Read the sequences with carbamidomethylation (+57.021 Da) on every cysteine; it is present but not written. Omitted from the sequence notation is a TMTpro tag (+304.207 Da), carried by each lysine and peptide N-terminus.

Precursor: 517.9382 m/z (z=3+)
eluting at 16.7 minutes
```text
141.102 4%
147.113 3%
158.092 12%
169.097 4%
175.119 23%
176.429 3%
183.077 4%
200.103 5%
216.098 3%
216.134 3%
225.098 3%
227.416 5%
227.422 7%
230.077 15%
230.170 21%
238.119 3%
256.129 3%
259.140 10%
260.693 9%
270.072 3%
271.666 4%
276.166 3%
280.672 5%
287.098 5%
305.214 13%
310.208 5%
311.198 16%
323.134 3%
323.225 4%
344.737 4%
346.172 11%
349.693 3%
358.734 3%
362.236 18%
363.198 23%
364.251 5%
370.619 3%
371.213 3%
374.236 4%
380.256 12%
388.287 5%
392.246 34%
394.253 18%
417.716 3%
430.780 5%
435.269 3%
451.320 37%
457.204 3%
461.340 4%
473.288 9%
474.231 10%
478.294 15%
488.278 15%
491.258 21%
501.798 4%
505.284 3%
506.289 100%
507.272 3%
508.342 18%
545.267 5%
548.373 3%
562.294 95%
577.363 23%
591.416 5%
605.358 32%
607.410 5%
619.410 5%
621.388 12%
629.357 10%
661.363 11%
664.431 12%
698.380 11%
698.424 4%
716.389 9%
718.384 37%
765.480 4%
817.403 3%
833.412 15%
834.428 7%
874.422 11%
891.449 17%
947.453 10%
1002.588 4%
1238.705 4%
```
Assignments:
m/z 175.12: y1 +R
m/z 276.17: y2 +T
m/z 363.20: y3 +S
m/z 491.26: y4 +Q
m/z 562.29: y5 +A
m/z 661.36: y6 +V
m/z 718.38: y7 +G
m/z 833.41: y8 +D
m/z 947.45: y9 +N
m/z 474.23: y9++
m/z 392.25: b1 +S
m/z 506.29: b2 +N
m/z 605.36: b3 +V
m/z 834.43: b5 +ND
m/z 891.45: b6 +G
m/z 158.09: y1-NH3
m/z 259.14: y2-NH3
m/z 346.17: y3-NH3
m/z 545.27: y5-NH3
m/z 488.28: b2-H2O
m/z 817.40: b5-NH3
m/z 874.42: b6-NH3
m/z 364.25: a1
m/z 478.29: a2
m/z 577.36: a3
m/z 200.10: int AQ
m/z 216.10: int QS
m/z 230.08: int ND
m/z 287.10: int NDG
m/z 305.21: whole tag
Proposed sequence: SNVNDGVAQSTR [almost certain, 99%]
Modifications: only the fixed ones; Share of listed intensity explained: 62%; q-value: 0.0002; From protein: Triosephosphate isomerase (Tpi1, P17751); Observed mass: 1550.793 Da; Residues whose order the peaks leave open: none

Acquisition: Sample: Mus musculus. Sample conditions: strain: C57BL/6J; material: embryonic heart ventricle; time: embryonic day 15.5; multiplexed genotypes: wild type and homozygous Actn2 p.Met228Thr (6 each). The digestion used trypsin. Spectra from Q Exactive HF.